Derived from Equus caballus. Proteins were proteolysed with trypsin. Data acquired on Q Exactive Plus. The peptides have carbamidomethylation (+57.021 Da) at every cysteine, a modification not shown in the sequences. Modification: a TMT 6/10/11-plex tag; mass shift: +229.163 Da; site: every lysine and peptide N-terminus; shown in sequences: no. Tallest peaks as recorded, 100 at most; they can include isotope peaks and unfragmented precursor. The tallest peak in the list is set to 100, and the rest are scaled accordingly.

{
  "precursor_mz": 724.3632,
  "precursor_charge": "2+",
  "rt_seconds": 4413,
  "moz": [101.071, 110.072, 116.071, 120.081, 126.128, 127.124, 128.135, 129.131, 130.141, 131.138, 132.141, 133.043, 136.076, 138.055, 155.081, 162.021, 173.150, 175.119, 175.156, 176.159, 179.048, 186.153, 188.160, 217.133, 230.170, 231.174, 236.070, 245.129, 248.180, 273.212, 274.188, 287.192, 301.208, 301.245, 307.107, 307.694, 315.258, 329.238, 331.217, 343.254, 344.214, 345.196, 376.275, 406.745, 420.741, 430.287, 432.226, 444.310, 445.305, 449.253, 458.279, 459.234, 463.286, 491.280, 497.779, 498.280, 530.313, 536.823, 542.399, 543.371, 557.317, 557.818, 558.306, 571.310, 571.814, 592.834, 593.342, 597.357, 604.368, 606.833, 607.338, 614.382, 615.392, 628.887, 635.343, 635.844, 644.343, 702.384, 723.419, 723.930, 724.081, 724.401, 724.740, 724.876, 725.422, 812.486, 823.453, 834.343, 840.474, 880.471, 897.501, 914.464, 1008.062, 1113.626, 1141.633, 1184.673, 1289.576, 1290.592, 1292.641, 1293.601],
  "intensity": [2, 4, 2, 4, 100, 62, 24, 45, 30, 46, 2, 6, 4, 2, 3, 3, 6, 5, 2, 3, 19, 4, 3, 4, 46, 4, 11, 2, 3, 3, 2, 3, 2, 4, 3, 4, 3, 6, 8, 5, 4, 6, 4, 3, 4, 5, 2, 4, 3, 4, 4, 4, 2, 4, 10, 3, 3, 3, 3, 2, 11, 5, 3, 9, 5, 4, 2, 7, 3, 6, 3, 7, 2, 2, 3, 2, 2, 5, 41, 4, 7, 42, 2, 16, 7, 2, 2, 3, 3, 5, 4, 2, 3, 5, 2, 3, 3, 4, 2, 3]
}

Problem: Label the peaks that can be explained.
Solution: 179.048 [y1+] | 236.070 [y2+] | 307.107 [y3+] | 834.343 [y8+] | 343.254 [b1+] | 614.382 [b3+] | 840.474 [b5+] | 420.741 [b5++] | 897.501 [b6+] | 449.253 [b6++] | 497.779 [b7++] | 1141.633 [b8+] | 571.310 [b8++] | 606.833 [b9++] | 635.343 [b10++] | 597.357 [b3-NH3+] | 823.453 [b5-NH3+] | 880.471 [b6-NH3+] | 315.258 [a1+] | 812.486 [a5+] | 1113.626 [a8+] | 120.081 [imm F] | 133.043 [imm C(cam)] | 230.170 [intact tag] | 126.128 [reporter ion] | 127.124 [reporter ion] | 128.135 [reporter ion] | 129.131 [reporter ion] | 130.141 [reporter ion] | 131.138 [reporter ion] | 132.141 [reporter ion isotope] | 231.174 [intact tag isotope] | 498.280 [b7++ isotope] | 571.814 [b8++ isotope] | 607.338 [b9++ isotope] | 635.844 [b10++ isotope]

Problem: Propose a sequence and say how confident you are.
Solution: LRDPEGPFAGC (99%)

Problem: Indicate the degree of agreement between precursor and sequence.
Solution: The expected m/z is 724.3637, making the error -0.7 ppm.

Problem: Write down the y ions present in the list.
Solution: y1, y2, y3 and y8.

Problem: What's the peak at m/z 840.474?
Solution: m/z: 840.474 | Ion: b5+ | Description: the first 5 residues (LRDPE), charge 1+